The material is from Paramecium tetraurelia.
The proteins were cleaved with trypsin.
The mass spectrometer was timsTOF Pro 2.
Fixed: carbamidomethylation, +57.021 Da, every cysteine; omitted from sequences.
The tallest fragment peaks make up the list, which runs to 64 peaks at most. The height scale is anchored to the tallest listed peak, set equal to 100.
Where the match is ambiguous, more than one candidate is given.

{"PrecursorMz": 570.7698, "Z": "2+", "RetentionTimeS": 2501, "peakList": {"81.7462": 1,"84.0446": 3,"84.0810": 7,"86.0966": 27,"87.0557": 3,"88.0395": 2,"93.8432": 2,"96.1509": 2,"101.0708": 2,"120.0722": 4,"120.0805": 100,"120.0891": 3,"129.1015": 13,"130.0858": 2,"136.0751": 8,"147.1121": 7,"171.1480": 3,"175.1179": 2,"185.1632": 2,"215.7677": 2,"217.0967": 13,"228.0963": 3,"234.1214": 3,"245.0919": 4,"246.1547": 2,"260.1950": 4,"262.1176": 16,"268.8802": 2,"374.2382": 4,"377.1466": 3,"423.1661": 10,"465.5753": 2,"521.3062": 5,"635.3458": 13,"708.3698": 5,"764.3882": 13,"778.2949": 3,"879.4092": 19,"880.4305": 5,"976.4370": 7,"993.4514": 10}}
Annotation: 147.11 = y1 +K; 260.20 = y2 +L; 374.24 = y3 +N; 521.31 = y4 +F; 635.35 = y5 +N; 764.39 = y6 +E; 879.41 = y7 +D; 993.45 = y8 +N; 262.12 = b2 +FN; 377.15 = b3 +D; 129.10 = y1-H2O; 130.09 = y1-NH3; 976.44 = y8-NH3; 245.09 = b2-NH3; 234.12 = a2; 84.04 = imm(E-H2O); 84.08 = imm(K-NH3); 86.10 = imm(L/I); 87.06 = imm(N); 88.04 = imm(D); 120.08 = imm(F)
Match: FNDENFNLK
Chance of being right: 0.99
Next best: -
Modifications: none | Mass error: +0.3 ppm | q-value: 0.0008 | Organism: Paramecium tetraurelia | Measured neutral mass: 1139.525 Da